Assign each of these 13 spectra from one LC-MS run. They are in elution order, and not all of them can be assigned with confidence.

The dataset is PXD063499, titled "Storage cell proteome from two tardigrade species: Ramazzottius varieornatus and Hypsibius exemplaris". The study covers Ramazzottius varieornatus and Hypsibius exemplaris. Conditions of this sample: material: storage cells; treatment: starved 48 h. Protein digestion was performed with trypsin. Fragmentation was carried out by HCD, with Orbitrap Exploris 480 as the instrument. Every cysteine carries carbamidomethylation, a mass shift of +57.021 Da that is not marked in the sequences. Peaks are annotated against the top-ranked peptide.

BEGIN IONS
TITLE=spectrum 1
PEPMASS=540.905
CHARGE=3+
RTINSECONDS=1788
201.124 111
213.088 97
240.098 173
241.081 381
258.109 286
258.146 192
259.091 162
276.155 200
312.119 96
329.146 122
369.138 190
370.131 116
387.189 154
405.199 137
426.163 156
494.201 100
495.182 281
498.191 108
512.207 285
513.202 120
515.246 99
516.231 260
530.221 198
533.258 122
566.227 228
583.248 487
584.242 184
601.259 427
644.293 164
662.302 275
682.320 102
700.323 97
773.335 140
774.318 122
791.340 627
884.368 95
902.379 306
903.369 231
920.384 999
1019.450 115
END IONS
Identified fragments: 276.155 -> y2 | 405.199 -> y3 | 533.258 -> y4 | 662.302 -> y5 | 791.340 -> y6 | 920.384 -> y7 | 1019.450 -> y8 | 258.109 -> b2 | 329.146 -> b3 | 530.221 -> b6 | 601.259 -> b7 | 700.323 -> b8 | 258.146 -> y2-H2O | 387.189 -> y3-H2O | 515.246 -> y4-H2O | 516.231 -> y4-NH3 | 644.293 -> y5-H2O | 773.335 -> y6-H2O | 774.318 -> y6-NH3 | 902.379 -> y7-H2O | 240.098 -> b2-H2O | 241.081 -> b2-NH3 | 312.119 -> b3-NH3 | 369.138 -> b4-NH3 | 426.163 -> b5-NH3 | 512.207 -> b6-H2O | 583.248 -> b7-H2O | 682.320 -> b8-H2O | 259.091 -> int EE
Peptide call: QEAGGSAVEEEQEEK with an M+1 precursor
Conf.: very strong, 99%
Share of listed intensity explained: 81%
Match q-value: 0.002
Neutral mass: 1619.693 Da (M+1 peak)

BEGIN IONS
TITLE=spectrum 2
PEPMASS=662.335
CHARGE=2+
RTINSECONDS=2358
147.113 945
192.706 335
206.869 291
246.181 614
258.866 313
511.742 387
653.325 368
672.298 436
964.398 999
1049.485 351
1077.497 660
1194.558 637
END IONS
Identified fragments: 147.113 -> y1 | 246.181 -> y2 | 1194.558 -> y11 | 672.298 -> b7 | 964.398 -> b9 | 1077.497 -> b10 | 1049.485 -> a10 | 653.325 -> prec-NH3++
Peptide call: KGGANDEYELVK with an M+1 precursor
Conf.: strong, 90%
Share of listed intensity explained: 79%
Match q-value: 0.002
Neutral mass: 1322.655 Da (M+1 peak)

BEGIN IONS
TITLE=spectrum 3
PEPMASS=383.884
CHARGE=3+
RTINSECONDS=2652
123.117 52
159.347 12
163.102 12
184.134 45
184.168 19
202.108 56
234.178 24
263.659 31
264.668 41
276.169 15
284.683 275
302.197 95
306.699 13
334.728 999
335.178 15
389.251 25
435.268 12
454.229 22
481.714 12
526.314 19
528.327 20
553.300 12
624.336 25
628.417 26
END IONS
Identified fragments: 276.169 -> y2 | 389.251 -> y3 | 526.314 -> y4 | 263.659 -> y4++ | 454.229 -> b4 | 553.300 -> b5 | 624.336 -> b6
Peptide call: QT(-h2o)IEVAHLTR
Conf.: very weak, 25%
Not ruled out: QTIE(-h2o)VAHLTR (very weak, 10%)
These differ only in where the modification sits.
Neutral mass: 1148.630 Da

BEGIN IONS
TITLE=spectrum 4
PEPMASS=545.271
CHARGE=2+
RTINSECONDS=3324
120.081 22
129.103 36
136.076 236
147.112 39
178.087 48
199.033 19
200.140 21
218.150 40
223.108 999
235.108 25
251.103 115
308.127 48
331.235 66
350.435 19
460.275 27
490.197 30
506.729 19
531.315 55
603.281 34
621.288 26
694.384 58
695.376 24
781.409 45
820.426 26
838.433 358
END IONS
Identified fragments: 147.112 -> y1 | 218.150 -> y2 | 331.235 -> y3 | 460.275 -> y4 | 531.315 -> y5 | 694.384 -> y6 | 781.409 -> y7 | 838.433 -> y8 | 251.103 -> b2 | 308.127 -> b3 | 129.103 -> y1-H2O | 200.140 -> y2-H2O | 820.426 -> y8-H2O | 223.108 -> a2 | 235.108 -> int YA | 136.076 -> imm Y
Peptide call: SYGSYAELAK with an M+1 precursor
Conf.: very strong, 99%
Share of listed intensity explained: 90%
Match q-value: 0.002
Neutral mass: 1088.527 Da (M+1 peak)

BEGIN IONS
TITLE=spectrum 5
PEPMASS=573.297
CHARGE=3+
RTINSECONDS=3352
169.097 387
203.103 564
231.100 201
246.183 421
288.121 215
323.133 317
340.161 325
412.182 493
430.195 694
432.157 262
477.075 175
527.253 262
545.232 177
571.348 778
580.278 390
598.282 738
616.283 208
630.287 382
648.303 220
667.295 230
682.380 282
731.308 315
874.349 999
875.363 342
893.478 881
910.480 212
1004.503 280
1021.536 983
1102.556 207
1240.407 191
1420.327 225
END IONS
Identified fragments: 246.183 -> y2 | 571.348 -> y5 | 893.478 -> y8 | 1021.536 -> y9 | 231.100 -> b2 | 288.121 -> b3 | 430.195 -> b5 | 527.253 -> b6 | 598.282 -> b7 | 682.380 -> y6-NH3 | 1004.503 -> y9-NH3 | 412.182 -> b5-H2O | 580.278 -> b7-H2O | 203.103 -> a2 | 169.097 -> int AP | 648.303 -> int PN(-nh3)QPID
Peptide call: TEGAAPAVQPN(-nh3)QPIDVK
Conf.: weak, 50%
Not ruled out: TEGAAPAVQPNQ(-nh3)PIDVK (very weak, 20%)
These differ only in where the modification sits.
Neutral mass: 1716.869 Da

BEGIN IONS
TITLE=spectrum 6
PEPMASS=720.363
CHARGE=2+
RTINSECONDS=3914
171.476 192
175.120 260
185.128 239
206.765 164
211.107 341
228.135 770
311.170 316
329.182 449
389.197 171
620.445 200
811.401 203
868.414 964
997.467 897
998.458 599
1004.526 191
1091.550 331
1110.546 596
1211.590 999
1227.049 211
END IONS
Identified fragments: 175.120 -> y1 | 811.401 -> y7 | 868.414 -> y8 | 997.467 -> y9 | 1110.546 -> y10 | 1211.590 -> y11 | 228.135 -> b2 | 329.182 -> b3 | 211.107 -> b2-NH3 | 311.170 -> b3-H2O
Peptide call: VQTLEGSGTDYLR with an M+1 precursor
Conf.: very strong, 99%
Share of listed intensity explained: 72%
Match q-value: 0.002
Neutral mass: 1438.711 Da (M+1 peak)

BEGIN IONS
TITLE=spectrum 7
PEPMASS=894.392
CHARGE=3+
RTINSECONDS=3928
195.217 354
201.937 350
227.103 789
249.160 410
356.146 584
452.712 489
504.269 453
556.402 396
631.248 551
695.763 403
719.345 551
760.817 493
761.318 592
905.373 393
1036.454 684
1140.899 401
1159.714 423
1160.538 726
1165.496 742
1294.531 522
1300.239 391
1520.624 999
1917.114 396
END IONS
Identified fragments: 504.269 -> y4 | 1036.454 -> y9 | 1165.496 -> y10 | 1294.531 -> y11 | 1520.624 -> y13 | 760.817 -> y13++ | 719.345 -> b8 | 1160.538 -> b15 | 249.160 -> a2 | 227.103 -> int PE | 356.146 -> int PEE | 761.318 -> y13++ 13C
Peptide call: LYAGAGGEAGGAGGAPEEESDDSQKDEL with an M+1 precursor
Conf.: weak, 60%
Neutral mass: 2680.154 Da (M+1 peak)

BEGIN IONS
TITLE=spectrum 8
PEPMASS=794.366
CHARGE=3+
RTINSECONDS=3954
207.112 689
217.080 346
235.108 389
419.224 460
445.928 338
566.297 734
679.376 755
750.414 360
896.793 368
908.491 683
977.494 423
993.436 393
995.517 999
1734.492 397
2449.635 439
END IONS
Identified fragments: 419.224 -> y4 | 566.297 -> y5 | 679.376 -> y6 | 750.414 -> y7 | 908.491 -> y9 | 995.517 -> y10 | 235.108 -> b2 | 977.494 -> y10-H2O | 207.112 -> a2 | 217.080 -> int SE
Peptide call: AYSNNM(ox)QVSESSASGTALFSGQK with an M+1 precursor
Conf.: strong, 90%
Share of listed intensity explained: 75%
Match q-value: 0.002
Neutral mass: 2380.076 Da (M+1 peak)

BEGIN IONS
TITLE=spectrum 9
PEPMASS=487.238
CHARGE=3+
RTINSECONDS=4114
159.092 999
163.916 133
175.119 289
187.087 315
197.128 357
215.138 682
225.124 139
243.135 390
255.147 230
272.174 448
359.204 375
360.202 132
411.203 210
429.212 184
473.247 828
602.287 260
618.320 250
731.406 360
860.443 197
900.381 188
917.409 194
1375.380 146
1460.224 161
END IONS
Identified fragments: 175.119 -> y1 | 272.174 -> y2 | 359.204 -> y3 | 473.247 -> y4 | 602.287 -> y5 | 917.409 -> y8 | 243.135 -> b2 | 429.212 -> b3 | 255.147 -> y2-NH3 | 900.381 -> y8-NH3 | 225.124 -> b2-H2O | 411.203 -> b3-H2O | 215.138 -> a2 | 159.092 -> imm W
Peptide call: ELWLSNNENSPR with an M+1 precursor
Conf.: very strong, 99%
Share of listed intensity explained: 72%
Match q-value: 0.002
Neutral mass: 1458.692 Da (M+1 peak)

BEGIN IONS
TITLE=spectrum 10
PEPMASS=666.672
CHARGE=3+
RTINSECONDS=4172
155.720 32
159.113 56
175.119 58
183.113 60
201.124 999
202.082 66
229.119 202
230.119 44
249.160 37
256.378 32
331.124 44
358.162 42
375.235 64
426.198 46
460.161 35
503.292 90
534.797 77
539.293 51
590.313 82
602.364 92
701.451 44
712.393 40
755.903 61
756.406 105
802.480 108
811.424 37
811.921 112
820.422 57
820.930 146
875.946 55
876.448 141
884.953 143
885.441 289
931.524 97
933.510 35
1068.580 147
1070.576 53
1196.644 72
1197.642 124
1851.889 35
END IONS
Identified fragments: 175.119 -> y1 | 375.235 -> y3 | 503.292 -> y4 | 602.364 -> y5 | 802.480 -> y7 | 931.524 -> y8 | 1068.580 -> y9 | 534.797 -> y9++ | 1196.644 -> y10 | 712.393 -> y12++ | 755.903 -> y13++ | 820.422 -> y14++ | 884.953 -> y15++ | 229.119 -> b2 | 358.162 -> b3 | 590.313 -> y10-NH3++ | 811.424 -> y14-H2O++ | 811.921 -> y14-NH3++ | 875.946 -> y15-H2O++ | 876.448 -> y15-NH3++ | 201.124 -> a2 | 202.082 -> int SN | 331.124 -> int ESN | 756.406 -> y13++ 13C | 820.930 -> y14++ 13C | 1197.642 -> y10 13C
Peptide call: DLEESNIQHETVVQSLR with an M+1 precursor
Conf.: very strong, 99%
Share of listed intensity explained: 79%
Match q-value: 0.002
Neutral mass: 1996.994 Da (M+1 peak)

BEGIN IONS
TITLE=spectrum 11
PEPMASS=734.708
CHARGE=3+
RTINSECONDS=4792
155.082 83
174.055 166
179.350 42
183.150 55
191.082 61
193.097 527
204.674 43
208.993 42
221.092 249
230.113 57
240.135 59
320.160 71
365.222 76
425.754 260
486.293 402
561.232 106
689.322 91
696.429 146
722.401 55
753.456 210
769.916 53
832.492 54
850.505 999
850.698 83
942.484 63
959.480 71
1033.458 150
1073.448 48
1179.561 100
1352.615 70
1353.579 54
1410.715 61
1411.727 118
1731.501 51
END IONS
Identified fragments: 486.293 -> y4 | 696.429 -> y6 | 753.456 -> y7 | 850.505 -> y8 | 425.754 -> y8++ | 1410.715 -> y13 | 769.916 -> y14++ | 221.092 -> b2 | 320.160 -> b3 | 1352.615 -> b12 | 832.492 -> y8-H2O | 193.097 -> a2 | 155.082 -> int PG | 230.113 -> int TQ | 561.232 -> int PDSAW(kyn)
Peptide call: GYVDTQKPDSAW(kyn)PGPLPLEK
Conf.: very weak, 35%
Neutral mass: 2201.102 Da

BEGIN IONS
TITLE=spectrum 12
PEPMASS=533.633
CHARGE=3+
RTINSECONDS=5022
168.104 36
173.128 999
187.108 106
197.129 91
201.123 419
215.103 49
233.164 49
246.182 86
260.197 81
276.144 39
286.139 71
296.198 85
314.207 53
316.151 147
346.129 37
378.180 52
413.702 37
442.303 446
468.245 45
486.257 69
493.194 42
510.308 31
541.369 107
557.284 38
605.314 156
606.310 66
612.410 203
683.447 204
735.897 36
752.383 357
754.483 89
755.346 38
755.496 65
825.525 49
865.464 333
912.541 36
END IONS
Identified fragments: 246.182 -> y2 | 173.128 -> y3++ | 442.303 -> y4 | 541.369 -> y5 | 612.410 -> y6 | 683.447 -> y7 | 754.483 -> y8 | 825.525 -> y9 | 201.123 -> b2 | 316.151 -> b3 | 486.257 -> b5 | 468.245 -> b5-H2O | 187.108 -> int DV-CO | 197.129 -> int VP | 215.103 -> int DV | 286.139 -> int DVA | 296.198 -> int VPV
Peptide call: SLDVAAESAAAAVPVVK with an M+1 precursor
Conf.: very strong, 99%
Share of listed intensity explained: 67%
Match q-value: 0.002
Neutral mass: 1597.877 Da (M+1 peak)

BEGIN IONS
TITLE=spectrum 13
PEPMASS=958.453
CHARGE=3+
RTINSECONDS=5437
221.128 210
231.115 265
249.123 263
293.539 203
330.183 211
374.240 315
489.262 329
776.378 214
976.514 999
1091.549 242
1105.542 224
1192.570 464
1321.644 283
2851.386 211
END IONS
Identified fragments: 374.240 -> y3 | 976.514 -> y8 | 1091.549 -> y9 | 1192.570 -> y10 | 1321.644 -> y11 | 249.123 -> b2 | 231.115 -> b2-H2O | 330.183 -> b3-H2O | 221.128 -> a2
Peptide call: FTVENGKVDNFEATETDPSW(diox)SINIK
Conf.: very weak, 35%
Neutral mass: 2872.337 Da